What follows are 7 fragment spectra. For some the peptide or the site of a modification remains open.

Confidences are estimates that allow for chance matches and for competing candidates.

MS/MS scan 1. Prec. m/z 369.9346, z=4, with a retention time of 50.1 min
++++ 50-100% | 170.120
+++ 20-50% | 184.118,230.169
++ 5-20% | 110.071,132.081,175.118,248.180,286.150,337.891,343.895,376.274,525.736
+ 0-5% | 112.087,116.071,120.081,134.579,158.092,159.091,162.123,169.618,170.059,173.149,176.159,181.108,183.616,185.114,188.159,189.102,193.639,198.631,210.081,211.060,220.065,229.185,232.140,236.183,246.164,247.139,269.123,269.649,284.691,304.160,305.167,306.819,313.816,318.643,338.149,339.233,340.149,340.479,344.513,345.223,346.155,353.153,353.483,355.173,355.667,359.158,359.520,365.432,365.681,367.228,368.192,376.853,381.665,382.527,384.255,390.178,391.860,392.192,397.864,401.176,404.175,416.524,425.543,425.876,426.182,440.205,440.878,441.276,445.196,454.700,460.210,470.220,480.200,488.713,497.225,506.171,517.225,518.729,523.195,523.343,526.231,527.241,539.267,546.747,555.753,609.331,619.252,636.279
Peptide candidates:
1) (tmt)-HGNALWLNER with a calcium ion in place of two protons (+37.947 Da) (unlocalised) (0.90)
Matched peaks:
184.118 → b1²⁺
230.169 → tag ion
175.118 → y1
110.071 → immonium H
367.228 → b1
555.753 → y9²⁺
365.681 → prec-NH3⁴⁺
159.091 → immonium W
112.087 → immonium R-NH3
365.432 → prec-H2O⁴⁺
158.092 → y1-NH3
339.233 → a1
269.649 → b3²⁺
527.241 → y8²⁺
518.729 → y8-NH3²⁺
470.220 → y7²⁺
220.065 → y3-NH3²⁺
546.747 → y9-H2O²⁺
609.331 → b4
305.167 → b4²⁺

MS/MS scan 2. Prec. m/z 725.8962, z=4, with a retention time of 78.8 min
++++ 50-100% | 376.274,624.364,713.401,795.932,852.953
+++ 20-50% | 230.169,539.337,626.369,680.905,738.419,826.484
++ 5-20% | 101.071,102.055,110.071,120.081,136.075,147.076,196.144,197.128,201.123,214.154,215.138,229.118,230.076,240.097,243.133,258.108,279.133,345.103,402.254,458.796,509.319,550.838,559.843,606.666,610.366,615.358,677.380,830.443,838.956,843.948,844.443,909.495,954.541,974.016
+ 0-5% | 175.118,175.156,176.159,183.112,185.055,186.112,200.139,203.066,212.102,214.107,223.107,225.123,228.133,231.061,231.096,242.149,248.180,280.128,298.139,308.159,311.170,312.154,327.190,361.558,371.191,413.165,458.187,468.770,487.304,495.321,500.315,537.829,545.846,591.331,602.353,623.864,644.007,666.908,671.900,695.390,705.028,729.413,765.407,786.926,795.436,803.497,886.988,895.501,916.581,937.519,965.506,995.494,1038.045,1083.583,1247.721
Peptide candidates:
1) (tmt)-SK(tmt)ELTTEIDN(deam)NIEQISSYK(tmt) (0.70)
2) (tmt)-SK(tmt)ELTTEIDNN(deam)IEQISSYK(tmt) (0.30)
The doubt is over which residue is modified.
Matched peaks under the best match:
713.401 → y4
852.953 → b11²⁺
624.364 → b7²⁺
795.932 → b10²⁺
376.274 → y1
539.337 → y2
626.369 → y3
230.169 → tag ion
738.419 → b9²⁺
680.905 → b8²⁺
826.484 → y5
240.097 → internal EQ-H2O
559.843 → b6²⁺
509.319 → b5²⁺
909.495 → b12²⁺
844.443 → b11-NH3²⁺
974.016 → b13²⁺
136.075 → immonium Y
458.796 → b4²⁺
402.254 → b3²⁺
258.108 → internal EQ
101.071 → immonium Q
843.948 → b11-H2O²⁺
243.133 → internal EL
954.541 → y6
102.055 → immonium E
550.838 → b6-H2O²⁺
197.128 → internal LT-H2O
345.103 → internal DN(deam)N
615.358 → b7-H2O²⁺
229.118 → internal ID
214.154 → internal QI-CO
201.123 → internal IS
230.076 → internal N(deam)N
215.138 → internal LT
231.061 → internal DN(deam)
786.926 → b10-H2O²⁺
1038.045 → b14²⁺
695.390 → y4-H2O
1083.583 → y7
965.506 → b13-NH3²⁺
242.149 → internal QI
729.413 → b9-H2O²⁺
225.123 → internal EL-H2O
200.139 → internal NI-CO
937.519 → y6-NH3
183.112 → internal IS-H2O
500.315 → b5-H2O²⁺
1247.721 → b7
468.770 → y6-H2O²⁺
228.133 → internal NI
458.187 → internal IDN(deam)N
203.066 → internal DN(deam)-CO
371.191 → internal IEQ
803.497 → b3
671.900 → b8-H2O²⁺
231.096 → internal TE
487.304 → internal K(tmt)E
916.581 → b4

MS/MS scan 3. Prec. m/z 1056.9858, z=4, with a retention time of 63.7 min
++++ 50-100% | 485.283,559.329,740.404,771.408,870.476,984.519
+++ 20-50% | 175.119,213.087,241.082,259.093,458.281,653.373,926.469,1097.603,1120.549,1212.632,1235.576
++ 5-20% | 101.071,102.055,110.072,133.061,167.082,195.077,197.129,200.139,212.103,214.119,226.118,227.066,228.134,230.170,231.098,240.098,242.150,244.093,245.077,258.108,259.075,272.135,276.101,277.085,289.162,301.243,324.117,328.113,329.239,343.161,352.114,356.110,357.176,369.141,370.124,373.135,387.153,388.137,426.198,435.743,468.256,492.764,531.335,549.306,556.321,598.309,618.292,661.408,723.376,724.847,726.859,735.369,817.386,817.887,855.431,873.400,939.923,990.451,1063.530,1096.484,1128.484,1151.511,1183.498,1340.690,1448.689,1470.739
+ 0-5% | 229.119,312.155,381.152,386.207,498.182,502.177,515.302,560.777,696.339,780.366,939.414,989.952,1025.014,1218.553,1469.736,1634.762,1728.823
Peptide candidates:
1) (tmt)-VETPDVNLDQEEEIQM(ox)ETDEGQGGVN(deam)GHADSPAPVNR selected as M+2 (0.90)
Matched peaks:
771.408 → b5
740.404 → y7
559.329 → b3
984.519 → b7
870.476 → b6
485.283 → y4
653.373 → y6
241.082 → internal EE-H2O
458.281 → b2
1120.549 → y11
1097.603 → b8
1212.632 → b9
259.093 → internal EE
175.119 → y1
926.469 → y9
213.087 → internal PD
1235.576 → y12
244.093 → internal DQ
855.431 → y8
329.239 → b1
289.162 → y2
259.075 → internal M(ox)E-H2O
618.292 → y12²⁺
258.108 → internal QE
230.170 → tag ion
228.134 → internal NL
373.135 → internal DQE
724.847 → y15²⁺
214.119 → internal VN
370.124 → internal EEE-H2O
817.887 → y17²⁺+i
200.139 → internal NL-CO
1448.689 → y15
468.256 → y4-NH3
426.198 → internal PDVN
110.072 → immonium H
1063.530 → y10
556.321 → y5
101.071 → immonium Q
277.085 → internal M(ox)E
990.451 → y20²⁺+i
343.161 → internal NLD
388.137 → internal EEE
1340.690 → b10
531.335 → a3
939.923 → y19²⁺+i
197.129 → internal PV
240.098 → internal QE-H2O
817.386 → y17²⁺
276.101 → internal QM(ox)
102.055 → immonium E
245.077 → internal DE
301.243 → a1
272.135 → y2-NH3
387.153 → internal QEE
242.150 → internal IQ
723.376 → y7-NH3
1470.739 → b11+i
1151.511 → y32³⁺
357.176 → internal LDQ
231.098 → internal ET
1183.498 → y23-NH3²⁺
227.066 → internal DE-H2O
369.141 → internal QEE-H2O
873.400 → y18-NH3²⁺
381.152 → internal N(deam)GHA
696.339 → y14²⁺
229.119 → internal LD
989.952 → y20²⁺
312.155 → internal PDV
502.177 → internal DQEE
780.366 → y16-NH3²⁺
560.777 → y11²⁺
1469.736 → b11
939.414 → y19²⁺
1218.553 → y12-NH3

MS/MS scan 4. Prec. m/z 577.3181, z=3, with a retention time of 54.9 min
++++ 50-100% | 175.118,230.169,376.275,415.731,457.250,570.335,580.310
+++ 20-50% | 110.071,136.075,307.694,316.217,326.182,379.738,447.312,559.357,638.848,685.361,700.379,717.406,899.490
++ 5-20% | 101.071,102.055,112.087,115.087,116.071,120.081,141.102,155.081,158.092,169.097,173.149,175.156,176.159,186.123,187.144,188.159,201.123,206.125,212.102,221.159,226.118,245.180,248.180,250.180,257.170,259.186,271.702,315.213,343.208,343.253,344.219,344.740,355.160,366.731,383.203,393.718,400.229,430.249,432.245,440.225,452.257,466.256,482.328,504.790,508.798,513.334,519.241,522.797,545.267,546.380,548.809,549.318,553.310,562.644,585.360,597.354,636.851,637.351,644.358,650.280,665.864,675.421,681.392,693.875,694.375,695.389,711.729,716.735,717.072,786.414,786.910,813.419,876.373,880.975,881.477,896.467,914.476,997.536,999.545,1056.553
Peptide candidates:
1) (tmt)-LRDTDTLDLGGPAR selected as M+1 (0.99)
Matched peaks:
415.731 → b5²⁺
230.169 → tag ion
175.118 → y1
570.335 → y6
457.250 → y5
580.310 → b8²⁺
307.694 → b3²⁺
685.361 → y7
326.182 → y3-NH3
899.490 → y9
112.087 → immonium R-NH3
158.092 → y1-NH3
226.118 → internal GPA
400.229 → y4
466.256 → b6²⁺
597.354 → b3-NH3
694.375 → b11²⁺+i
881.477 → y9-H2O
693.875 → b11²⁺
440.225 → y5-NH3
250.180 → b2²⁺
914.476 → b6-NH3
383.203 → y4-NH3
343.208 → y3
343.253 → b1
212.102 → internal GGP
637.351 → b9²⁺+i
553.310 → y6-NH3
636.851 → b9²⁺
482.328 → b2-NH3
522.797 → b7²⁺

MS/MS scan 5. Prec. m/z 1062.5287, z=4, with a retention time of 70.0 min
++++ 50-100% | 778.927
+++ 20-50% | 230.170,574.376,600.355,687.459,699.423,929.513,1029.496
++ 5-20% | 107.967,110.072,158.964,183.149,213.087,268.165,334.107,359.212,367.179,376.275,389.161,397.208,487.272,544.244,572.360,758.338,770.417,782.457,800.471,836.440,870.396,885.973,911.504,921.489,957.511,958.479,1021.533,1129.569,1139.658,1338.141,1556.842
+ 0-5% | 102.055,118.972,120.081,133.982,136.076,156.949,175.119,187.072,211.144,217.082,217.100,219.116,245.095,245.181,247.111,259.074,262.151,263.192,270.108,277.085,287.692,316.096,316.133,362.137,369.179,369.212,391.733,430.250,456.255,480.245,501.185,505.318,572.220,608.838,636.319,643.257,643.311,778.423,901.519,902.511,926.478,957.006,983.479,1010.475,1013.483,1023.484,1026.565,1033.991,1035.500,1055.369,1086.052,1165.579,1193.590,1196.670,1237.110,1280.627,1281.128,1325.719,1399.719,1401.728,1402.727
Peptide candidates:
1) (tmt)-EAGIVTEPLGEM(ox)VDSSGASEEAAVDPGSVREEDIPTK(tmt) selected as M+1 (0.99)
Matched peaks:
778.927 → y12²⁺
929.513 → b7
600.355 → b4
699.423 → b5
230.170 → tag ion
574.376 → y3
687.459 → y4
800.471 → b6
376.275 → y1
487.272 → b3
911.504 → b7-H2O
1139.658 → b9
334.107 → internal GEM(ox)
397.208 → internal EPLG
1129.569 → y19²⁺
544.244 → internal PLGEM(ox)
921.489 → y15²⁺
1556.842 → y12
268.165 → internal PLG
957.511 → y16²⁺+i
183.149 → internal PL-CO
770.417 → y12-NH3²⁺
782.457 → b6-H2O
836.440 → y13²⁺
572.360 → a4
359.212 → b1
885.973 → y14²⁺
213.087 → internal DP
1021.533 → y17²⁺
1338.141 → y24²⁺
1086.052 → y18²⁺
430.250 → b2
211.144 → internal PL
1281.128 → y23²⁺+i
643.311 → internal PLGEM(ox)V
957.006 → y16²⁺
277.085 → internal EM(ox)
901.519 → a7
1193.590 → y21²⁺
102.055 → immonium E
259.074 → internal EM(ox)-H2O
316.096 → internal GEM(ox)-H2O
1325.719 → b11
1196.670 → b10
247.111 → internal M(ox)V
608.838 → y8²⁺
1026.565 → b8
362.137 → internal M(ox)VD
219.116 → internal M(ox)V-CO
1237.110 → y22²⁺
287.692 → y3²⁺
270.108 → internal DPG
1280.627 → y23²⁺
369.179 → internal VDPG
217.082 → internal SE
187.072 → internal GE

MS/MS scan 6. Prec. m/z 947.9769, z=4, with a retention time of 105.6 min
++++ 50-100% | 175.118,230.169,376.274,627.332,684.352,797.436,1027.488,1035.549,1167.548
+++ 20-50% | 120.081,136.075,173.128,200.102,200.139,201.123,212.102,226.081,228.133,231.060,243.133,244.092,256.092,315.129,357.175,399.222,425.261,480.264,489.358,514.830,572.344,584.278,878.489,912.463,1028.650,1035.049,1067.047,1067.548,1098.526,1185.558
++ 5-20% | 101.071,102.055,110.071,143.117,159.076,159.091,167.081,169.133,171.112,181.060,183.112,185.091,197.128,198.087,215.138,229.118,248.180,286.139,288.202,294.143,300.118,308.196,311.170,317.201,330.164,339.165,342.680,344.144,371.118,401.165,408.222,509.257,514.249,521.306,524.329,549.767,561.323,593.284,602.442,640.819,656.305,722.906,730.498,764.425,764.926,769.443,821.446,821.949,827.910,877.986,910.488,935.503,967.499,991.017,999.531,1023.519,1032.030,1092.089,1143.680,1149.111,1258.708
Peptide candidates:
1) (tmt)-SYFGLDDASLENIAQDLNM(ox)SVDDFK(tmt)VHLR selected as M+2 (0.65)
2) (tmt)-SYFGLDDASLENIAQ(deam)DLNM(ox)SVDDFK(tmt)VHLR selected as M+1 (0.10)
3) (tmt)-SYFGLDDASLENIAQDLN(deam)M(ox)SVDDFK(tmt)VHLR selected as M+1 (0.10)
4) (tmt)-SYFGLDDASLEN(deam)IAQDLNM(ox)SVDDFK(tmt)VHLR selected as M+1 (0.10)
A deamidated peptide is hard to tell from a heavier isotope of the unmodified one.
Matched peaks under the best match:
684.352 → b4
1027.488 → b7
230.169 → tag ion
1035.549 → y16-CH4SO²⁺+i
1167.548 → b9-H2O
627.332 → b3
797.436 → b5
175.118 → y1
912.463 → b6
120.081 → immonium F
1067.548 → y16²⁺+i
136.075 → immonium Y
480.264 → b2
1185.558 → b9
514.830 → y6²⁺
1098.526 → b8
1035.049 → y16-CH4SO²⁺
572.344 → y7²⁺
425.261 → y3
1067.047 → y16²⁺
1028.650 → y6
357.175 → internal LEN
315.129 → internal AQD
317.201 → b1
288.202 → y2
1143.680 → y7
110.071 → immonium H
935.503 → y14-CH4SO²⁺
524.329 → y4
401.165 → internal GLDD
967.499 → y14²⁺
722.906 → y10²⁺
286.139 → internal GLD
339.165 → internal LEN-H2O
101.071 → immonium Q
102.055 → immonium E
769.443 → a5
330.164 → internal SLE
344.144 → internal LDD
1258.708 → y8

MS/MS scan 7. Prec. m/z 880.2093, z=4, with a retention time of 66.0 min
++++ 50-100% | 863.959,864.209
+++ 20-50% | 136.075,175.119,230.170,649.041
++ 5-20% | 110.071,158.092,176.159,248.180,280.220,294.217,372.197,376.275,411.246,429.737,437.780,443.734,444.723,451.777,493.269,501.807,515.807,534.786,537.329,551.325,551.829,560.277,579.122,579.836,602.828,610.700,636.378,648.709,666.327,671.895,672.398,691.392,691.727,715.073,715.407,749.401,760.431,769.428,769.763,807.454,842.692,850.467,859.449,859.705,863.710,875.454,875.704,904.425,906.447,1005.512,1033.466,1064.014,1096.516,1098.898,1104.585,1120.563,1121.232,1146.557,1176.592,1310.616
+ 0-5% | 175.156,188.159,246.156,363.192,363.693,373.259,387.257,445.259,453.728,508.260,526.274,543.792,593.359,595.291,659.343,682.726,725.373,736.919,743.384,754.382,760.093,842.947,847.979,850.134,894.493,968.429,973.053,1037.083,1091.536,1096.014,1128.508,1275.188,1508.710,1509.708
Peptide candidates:
1) (tmt)-K(tmt)WEQAGIAEK(tmt)DQAYLEGTC(cam)M(ox)QSLR selected as M+2 (0.80)
2) (tmt)-K(tmt)WEQAGIAEK(tmt)DQ(deam)AYLEGTC(cam)M(ox)QSLR selected as M+1 (0.20)
A deamidated peptide is hard to tell from a heavier isotope of the unmodified one.
Matched peaks under the best match:
863.959 → prec-CH4SO⁴⁺+i
864.209 → prec-CH4SO⁴⁺+2i
230.170 → tag ion
136.075 → immonium Y
175.119 → y1
649.041 → b11³⁺+i
769.763 → b14³⁺+i
715.407 → b13³⁺+i
648.709 → b11³⁺
691.727 → b12³⁺+i
579.836 → b6²⁺
451.777 → b3²⁺
715.073 → b13³⁺
515.807 → b4²⁺
850.467 → b16³⁺+i
636.378 → b7²⁺
875.454 → prec-NH3⁴⁺
904.425 → y8-CH4SO
691.392 → b12³⁺
1033.466 → y9-CH4SO
294.217 → b1²⁺
551.829 → b5²⁺+i
672.398 → b8²⁺+i
875.704 → prec-NH3⁴⁺+i
1146.557 → y10-CH4SO
769.428 → b14³⁺
863.710 → prec-CH4SO⁴⁺
551.325 → b5²⁺
671.895 → b8²⁺
158.092 → y1-NH3
850.134 → b16³⁺
387.257 → b2²⁺
968.429 → y8
1509.708 → y13-CH4SO+i
1508.710 → y13-CH4SO

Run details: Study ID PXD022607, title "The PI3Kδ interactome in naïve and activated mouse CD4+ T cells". Sample source (organism): Mus musculus. Sample conditions: material: CD4+ T cell blasts; extract: streptavidin affinity purification; mixed: p110δ-AviTag vs control pull-down, unstimulated vs TCR-stimulated. Protein cleavage by trypsin. Setup: Q Exactive Plus, HCD.